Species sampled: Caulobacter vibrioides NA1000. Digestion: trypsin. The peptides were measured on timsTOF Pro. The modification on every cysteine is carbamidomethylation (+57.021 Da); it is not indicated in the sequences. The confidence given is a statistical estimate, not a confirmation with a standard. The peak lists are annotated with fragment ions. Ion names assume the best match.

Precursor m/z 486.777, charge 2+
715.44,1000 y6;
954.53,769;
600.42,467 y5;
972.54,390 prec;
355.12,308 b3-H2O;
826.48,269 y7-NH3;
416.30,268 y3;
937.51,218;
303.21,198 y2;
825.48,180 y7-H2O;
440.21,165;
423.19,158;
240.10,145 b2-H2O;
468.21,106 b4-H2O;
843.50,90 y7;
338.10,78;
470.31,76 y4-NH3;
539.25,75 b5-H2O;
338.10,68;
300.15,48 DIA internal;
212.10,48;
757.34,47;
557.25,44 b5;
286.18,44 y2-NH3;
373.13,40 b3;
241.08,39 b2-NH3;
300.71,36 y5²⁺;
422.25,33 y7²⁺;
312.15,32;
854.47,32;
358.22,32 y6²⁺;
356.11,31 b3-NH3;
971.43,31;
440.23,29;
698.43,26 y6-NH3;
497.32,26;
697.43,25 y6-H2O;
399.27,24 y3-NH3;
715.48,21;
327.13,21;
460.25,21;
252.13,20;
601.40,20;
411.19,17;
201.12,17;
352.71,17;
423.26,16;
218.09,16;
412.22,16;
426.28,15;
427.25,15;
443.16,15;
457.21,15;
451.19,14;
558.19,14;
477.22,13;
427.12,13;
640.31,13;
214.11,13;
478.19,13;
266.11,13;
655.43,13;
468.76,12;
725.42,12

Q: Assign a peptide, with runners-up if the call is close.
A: EQDIAIKR - very high

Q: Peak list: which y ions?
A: y2, y3, y5, y6 and y7.